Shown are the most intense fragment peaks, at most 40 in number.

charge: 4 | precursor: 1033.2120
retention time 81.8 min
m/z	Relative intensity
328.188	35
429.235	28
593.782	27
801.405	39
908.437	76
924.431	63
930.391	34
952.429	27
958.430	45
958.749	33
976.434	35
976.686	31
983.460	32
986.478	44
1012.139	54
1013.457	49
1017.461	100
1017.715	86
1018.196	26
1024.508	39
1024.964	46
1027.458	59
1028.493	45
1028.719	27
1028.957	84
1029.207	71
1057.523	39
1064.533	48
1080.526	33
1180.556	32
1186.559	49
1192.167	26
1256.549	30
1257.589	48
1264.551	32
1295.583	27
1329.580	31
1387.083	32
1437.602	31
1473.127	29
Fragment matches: 908.437 y8, 1064.533 y10 +GV, 983.460 y18++, 1329.580 y24++, 958.430 y26+++ +TN, 328.188 b3 +VEV, 429.235 b4 +T, 801.405 b7 +KDE, 986.478 b9 +GQ, 1057.523 b10 +A, 1186.559 b11 +E, 593.782 b11++, 1257.589 b12 +A, 1295.583 b24-NH3++, 1028.719 precursor-H2O++++, 1028.957 precursor-NH3++++, 1029.207 precursor-NH3++++ iso1
Call: VEVTKDEGQAEATNM(ox)DEDADGKKEQTDDGVSVEDTVMK
Posterior probability: 65%
Lower-ranked matches: VEVTKDEGQAEATNMDEDADGKKEQTDDGVSVEDTVM(ox)K - 25%
Same sequence; the site is what is uncertain.
Neutral mass: 4128.819 Da

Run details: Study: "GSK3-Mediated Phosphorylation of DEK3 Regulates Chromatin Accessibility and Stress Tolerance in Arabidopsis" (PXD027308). The material is from Arabidopsis thaliana. Conditions of this sample: material: seedling nuclei; time: 10 days old; genotype: DEK3 T313D-GFP (phospho-mimic); treatment: GFP immunoprecipitation; extract: anti-GFP pull-down of cross-linked nuclear extract. The proteins were cleaved with trypsin. These are HCD spectra acquired on Q Exactive.